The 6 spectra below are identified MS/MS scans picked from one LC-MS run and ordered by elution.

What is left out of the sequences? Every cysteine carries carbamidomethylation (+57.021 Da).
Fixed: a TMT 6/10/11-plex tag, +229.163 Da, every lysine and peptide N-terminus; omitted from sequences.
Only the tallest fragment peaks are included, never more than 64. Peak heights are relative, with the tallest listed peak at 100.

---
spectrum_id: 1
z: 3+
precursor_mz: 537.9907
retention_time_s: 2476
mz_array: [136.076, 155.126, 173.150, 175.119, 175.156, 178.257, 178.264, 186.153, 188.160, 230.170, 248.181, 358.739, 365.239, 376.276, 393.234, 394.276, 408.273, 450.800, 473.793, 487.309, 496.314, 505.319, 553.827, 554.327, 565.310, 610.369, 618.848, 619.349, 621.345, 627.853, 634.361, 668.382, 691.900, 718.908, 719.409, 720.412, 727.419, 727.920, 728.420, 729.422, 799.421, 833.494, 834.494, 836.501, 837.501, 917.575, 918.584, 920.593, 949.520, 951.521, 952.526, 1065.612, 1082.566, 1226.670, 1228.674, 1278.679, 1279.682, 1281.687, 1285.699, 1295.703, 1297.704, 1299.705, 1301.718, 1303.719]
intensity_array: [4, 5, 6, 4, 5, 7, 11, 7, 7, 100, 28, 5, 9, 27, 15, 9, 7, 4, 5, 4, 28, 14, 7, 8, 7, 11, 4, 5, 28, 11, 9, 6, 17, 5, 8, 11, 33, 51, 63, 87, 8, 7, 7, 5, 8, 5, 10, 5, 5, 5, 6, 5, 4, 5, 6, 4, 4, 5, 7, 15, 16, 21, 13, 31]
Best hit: YLDKEEK
Probability correct: 99%
Explained intensity: 31%
Bond coverage: 6 of 6
Taxon: Cricetulus griseus
Fragment ions: 136.076 [Y immonium]; 230.170 [tag ion]; 365.239 [a_1]; 376.276 [y_1]; 393.234 [b_1]; 487.309 [y_2-H2O]; 496.314 [y_4++]; 505.319 [y_2]; 553.827 [y_5++]; 554.327 [b_5++]; 610.369 [y_6++]; 618.848 [b_6++]; 619.349 [b_6++ isotope]; 621.345 [b_3]; 634.361 [y_3]

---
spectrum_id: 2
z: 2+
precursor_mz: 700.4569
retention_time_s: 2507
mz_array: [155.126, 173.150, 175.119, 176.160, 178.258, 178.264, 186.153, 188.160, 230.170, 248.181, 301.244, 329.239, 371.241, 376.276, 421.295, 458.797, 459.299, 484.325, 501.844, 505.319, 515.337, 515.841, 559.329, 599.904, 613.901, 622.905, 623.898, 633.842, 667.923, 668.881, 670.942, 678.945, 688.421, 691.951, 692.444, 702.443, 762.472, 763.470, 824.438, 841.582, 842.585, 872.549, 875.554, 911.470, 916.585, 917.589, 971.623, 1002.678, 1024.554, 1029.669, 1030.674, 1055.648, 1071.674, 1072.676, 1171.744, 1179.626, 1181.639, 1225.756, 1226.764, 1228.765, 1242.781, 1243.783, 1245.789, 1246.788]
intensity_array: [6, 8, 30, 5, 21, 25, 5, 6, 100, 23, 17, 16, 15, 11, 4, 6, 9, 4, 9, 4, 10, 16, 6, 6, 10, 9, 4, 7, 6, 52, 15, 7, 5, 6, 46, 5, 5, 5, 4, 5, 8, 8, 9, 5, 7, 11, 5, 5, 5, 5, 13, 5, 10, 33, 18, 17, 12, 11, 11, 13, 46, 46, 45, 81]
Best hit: VTEKIPVR
Probability correct: 90%
Explained intensity: 24%
Bond coverage: 5 of 7
Fragment ions: 175.119 [y_1]; 230.170 [tag ion]; 301.244 [a_1]; 329.239 [b_1]; 371.241 [y_3]; 421.295 [y_5++]; 458.797 [b_4++]; 484.325 [y_4]; 515.337 [b_5++]; 559.329 [b_3]; 841.582 [y_5]; 916.585 [b_4]; 1029.669 [b_5]; 1071.674 [y_7]

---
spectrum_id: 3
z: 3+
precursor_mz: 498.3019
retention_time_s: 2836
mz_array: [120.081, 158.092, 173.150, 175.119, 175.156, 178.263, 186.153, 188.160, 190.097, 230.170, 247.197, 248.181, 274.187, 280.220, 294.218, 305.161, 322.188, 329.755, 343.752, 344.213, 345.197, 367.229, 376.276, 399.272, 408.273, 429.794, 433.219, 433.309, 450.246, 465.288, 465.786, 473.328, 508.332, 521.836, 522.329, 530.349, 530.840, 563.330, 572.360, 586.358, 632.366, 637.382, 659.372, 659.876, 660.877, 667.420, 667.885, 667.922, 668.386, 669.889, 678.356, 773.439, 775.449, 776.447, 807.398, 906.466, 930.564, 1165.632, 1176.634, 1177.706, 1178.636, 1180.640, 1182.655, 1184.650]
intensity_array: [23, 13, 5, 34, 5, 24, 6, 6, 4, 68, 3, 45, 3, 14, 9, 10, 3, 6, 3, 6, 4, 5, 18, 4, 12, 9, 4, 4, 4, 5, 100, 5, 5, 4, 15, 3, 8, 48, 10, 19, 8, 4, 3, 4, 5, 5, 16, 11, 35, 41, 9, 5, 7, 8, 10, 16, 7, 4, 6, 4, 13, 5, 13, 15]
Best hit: KVEDLQFR
Probability correct: 99%
Explained intensity: 49%
Bond coverage: 7 of 7
Fragment ions: 120.081 [F immonium]; 158.092 [y_1-NH3]; 175.119 [y_1]; 230.170 [tag ion]; 294.218 [b_1++]; 305.161 [y_2-NH3]; 322.188 [y_2]; 343.752 [b_2++]; 399.272 [b_3-H2O++]; 408.273 [b_3++]; 433.219 [y_3-NH3]; 450.246 [y_3]; 465.786 [b_4++]; 522.329 [b_5++]; 563.330 [y_4]; 586.358 [b_6++]; 678.356 [y_5]; 807.398 [y_6]; 906.466 [y_7]; 930.564 [b_4]

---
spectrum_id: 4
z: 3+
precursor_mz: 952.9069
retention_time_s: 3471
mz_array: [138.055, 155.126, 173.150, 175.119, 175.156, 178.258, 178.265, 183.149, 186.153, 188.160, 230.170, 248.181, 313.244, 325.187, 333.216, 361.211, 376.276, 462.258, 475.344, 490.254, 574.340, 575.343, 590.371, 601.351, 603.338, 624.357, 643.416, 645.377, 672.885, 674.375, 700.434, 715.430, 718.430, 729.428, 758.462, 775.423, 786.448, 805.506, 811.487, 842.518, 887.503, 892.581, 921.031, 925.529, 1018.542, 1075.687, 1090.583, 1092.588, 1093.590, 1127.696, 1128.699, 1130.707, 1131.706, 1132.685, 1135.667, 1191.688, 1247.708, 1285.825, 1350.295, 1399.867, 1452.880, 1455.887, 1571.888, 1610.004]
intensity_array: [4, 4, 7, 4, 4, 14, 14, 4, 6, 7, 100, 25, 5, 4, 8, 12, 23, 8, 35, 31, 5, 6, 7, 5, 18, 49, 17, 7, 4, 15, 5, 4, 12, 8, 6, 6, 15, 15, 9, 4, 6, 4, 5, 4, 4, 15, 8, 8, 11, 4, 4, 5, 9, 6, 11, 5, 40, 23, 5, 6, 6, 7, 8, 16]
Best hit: MEIATKDPLNPIKQDVK
Probability correct: 99%
Explained intensity: 73%
Bond coverage: 15 of 16
Taxon: Cricetulus griseus
Fragment ions: 230.170 [tag ion]; 325.187 [int PLN]; 333.216 [a_1]; 361.211 [b_1]; 376.276 [y_1]; 462.258 [a_2]; 475.344 [y_2]; 490.254 [b_2]; 574.340 [int TKD]; 575.343 [a_3]; 590.371 [y_3]; 601.351 [int KQD]; 603.338 [b_3]; 624.357 [b_7++]; 643.416 [y_7++]; 645.377 [int ATKD]; 672.885 [b_8++]; 674.375 [b_4]; 700.434 [y_8++]; 718.430 [y_4]; 729.428 [b_9++]; 775.423 [b_5]; 786.448 [b_10++]; 805.506 [y_10++]; 811.487 [int PIKQD]; 892.581 [int PLNPIK]; 1075.687 [y_5]; 1127.696 [y_14++]; 1132.685 [b_6]; 1191.688 [b_15++]; 1247.708 [b_7]; 1285.825 [y_7]; 1399.867 [y_8]; 1571.888 [b_10]; 1610.004 [y_10]

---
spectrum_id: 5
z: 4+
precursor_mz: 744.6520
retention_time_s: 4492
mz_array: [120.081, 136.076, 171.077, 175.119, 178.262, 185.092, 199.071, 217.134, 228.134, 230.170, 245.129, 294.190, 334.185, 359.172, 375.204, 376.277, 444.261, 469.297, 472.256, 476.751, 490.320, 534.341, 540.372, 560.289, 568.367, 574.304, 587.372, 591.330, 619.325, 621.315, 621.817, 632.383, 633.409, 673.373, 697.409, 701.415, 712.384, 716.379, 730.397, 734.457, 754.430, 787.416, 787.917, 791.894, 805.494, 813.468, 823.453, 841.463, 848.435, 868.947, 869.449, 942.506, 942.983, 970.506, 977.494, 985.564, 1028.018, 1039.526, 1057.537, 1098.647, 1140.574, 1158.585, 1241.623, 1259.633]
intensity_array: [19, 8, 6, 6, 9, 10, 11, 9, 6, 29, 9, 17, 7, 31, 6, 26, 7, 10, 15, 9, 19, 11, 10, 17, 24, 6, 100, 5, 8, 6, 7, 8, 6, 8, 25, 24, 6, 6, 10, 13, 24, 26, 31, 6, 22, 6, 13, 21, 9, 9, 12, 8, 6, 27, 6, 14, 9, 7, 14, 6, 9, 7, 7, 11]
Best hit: SENLGQGDKADYFSTVATVVFLR
Probability correct: 90%
Explained intensity: 27%
Bond coverage: 10 of 22
Taxon: Cricetulus griseus
Fragment ions: 120.081 [F immonium]; 136.076 [Y immonium]; 175.119 [y_1]; 230.170 [tag ion]; 534.341 [y_4]; 560.289 [b_3]; 633.409 [y_5]; 673.373 [b_4]; 712.384 [b_5-H2O]; 730.397 [b_5]; 734.457 [y_6]; 787.416 [b_11++]; 787.917 [b_11++ isotope]; 805.494 [y_7]; 868.947 [b_12++]; 869.449 [b_12++ isotope]; 1028.018 [b_15-NH3++]

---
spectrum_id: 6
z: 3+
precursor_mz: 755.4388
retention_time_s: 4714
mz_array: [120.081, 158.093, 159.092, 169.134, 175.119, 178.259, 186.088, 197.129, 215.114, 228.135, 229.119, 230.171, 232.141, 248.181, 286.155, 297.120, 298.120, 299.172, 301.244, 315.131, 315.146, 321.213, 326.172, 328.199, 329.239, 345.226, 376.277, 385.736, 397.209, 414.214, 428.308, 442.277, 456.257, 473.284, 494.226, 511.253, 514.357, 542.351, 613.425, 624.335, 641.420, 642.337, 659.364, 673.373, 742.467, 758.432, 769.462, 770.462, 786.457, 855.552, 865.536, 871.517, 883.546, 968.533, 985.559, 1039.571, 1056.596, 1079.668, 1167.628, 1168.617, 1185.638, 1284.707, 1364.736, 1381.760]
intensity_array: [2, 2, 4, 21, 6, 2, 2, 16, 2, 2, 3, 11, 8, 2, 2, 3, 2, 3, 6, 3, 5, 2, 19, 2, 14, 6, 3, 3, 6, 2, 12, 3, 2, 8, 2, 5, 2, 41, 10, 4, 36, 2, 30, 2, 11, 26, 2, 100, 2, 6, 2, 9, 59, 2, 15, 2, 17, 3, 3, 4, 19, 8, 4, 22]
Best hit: VVNVELPVEANLVWQLGR
Probability correct: 99%
Explained intensity: 96%
Bond coverage: 17 of 17
Fragment ions: 158.093 [y_1-NH3]; 159.092 [W immonium]; 169.134 [int PV-CO]; 175.119 [y_1]; 186.088 [int AN]; 197.129 [int PV]; 215.114 [y_2-NH3]; 228.135 [int NL]; 229.119 [int VE]; 230.171 [tag ion]; 232.141 [y_2]; 286.155 [int VW]; 297.120 [int EAN-H2O]; 299.172 [int ANL]; 301.244 [a_1]; 315.131 [int EAN]; 315.146 [int WQ]; 326.172 [int PVE]; 328.199 [y_3-NH3]; 329.239 [b_1]; 345.226 [y_3]; 397.209 [int PVEA]; 414.214 [int VWQ]; 428.308 [b_2]; 456.257 [y_4-NH3]; 473.284 [y_4]; 511.253 [int PVEAN]; 514.357 [a_3]; 542.351 [b_3]; 613.425 [a_4]; 624.335 [int PVEANL]; 641.420 [b_4]; 642.337 [y_5-NH3]; 659.364 [y_5]; 742.467 [a_5]; 758.432 [y_6]; 770.462 [b_5]; 855.552 [a_6]; 865.536 [b_6-H2O]; 871.517 [y_7]; 883.546 [b_6]; 968.533 [y_17++]; 985.559 [y_8]; 1039.571 [y_9-NH3]; 1056.596 [y_9]; 1079.668 [b_8]; 1167.628 [y_10-H2O]; 1168.617 [y_10-NH3]; 1185.638 [y_10]; 1284.707 [y_11]; 1364.736 [y_12-NH3]; 1381.760 [y_12]

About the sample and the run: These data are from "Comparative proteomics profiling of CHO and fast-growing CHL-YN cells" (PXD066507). In terms of species, the sample is from Cricetulus griseus. Sample details: tmt channels: CHO-K1-IgG cells, CHL-YN-IgG cells, lung tissue (triplicates); fraction: 12. Protein digestion was performed with trypsin. MS instrument: Orbitrap Fusion Lumos | fragmentation: HCD.